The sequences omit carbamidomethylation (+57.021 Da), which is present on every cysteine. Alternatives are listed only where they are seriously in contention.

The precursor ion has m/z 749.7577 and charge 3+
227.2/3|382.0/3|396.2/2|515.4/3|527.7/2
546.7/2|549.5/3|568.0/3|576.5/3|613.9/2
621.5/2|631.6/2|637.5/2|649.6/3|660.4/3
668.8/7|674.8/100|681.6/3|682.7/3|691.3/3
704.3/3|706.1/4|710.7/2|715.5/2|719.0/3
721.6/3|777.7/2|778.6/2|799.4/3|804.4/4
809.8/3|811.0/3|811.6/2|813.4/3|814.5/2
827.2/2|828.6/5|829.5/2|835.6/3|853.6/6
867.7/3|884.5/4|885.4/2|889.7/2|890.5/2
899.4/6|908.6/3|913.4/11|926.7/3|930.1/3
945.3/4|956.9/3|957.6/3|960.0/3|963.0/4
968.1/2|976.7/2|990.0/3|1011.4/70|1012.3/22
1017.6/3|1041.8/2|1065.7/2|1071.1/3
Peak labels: no assignments
Proposed peptide: no reliable match
Observed mass: 2246.251 Da

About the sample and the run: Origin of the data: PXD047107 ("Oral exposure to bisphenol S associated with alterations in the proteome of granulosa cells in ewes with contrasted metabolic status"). The sample was prepared from Ovis aries. Experimental condition: strain: Ile-de-France; material: granulosa cells from preovulatory follicles; fraction: gel band 2. The proteins underwent trypsin digestion. The measurements were made on LTQ Orbitrap Velos. The fragment scans are low resolution (about ±0.5 m/z).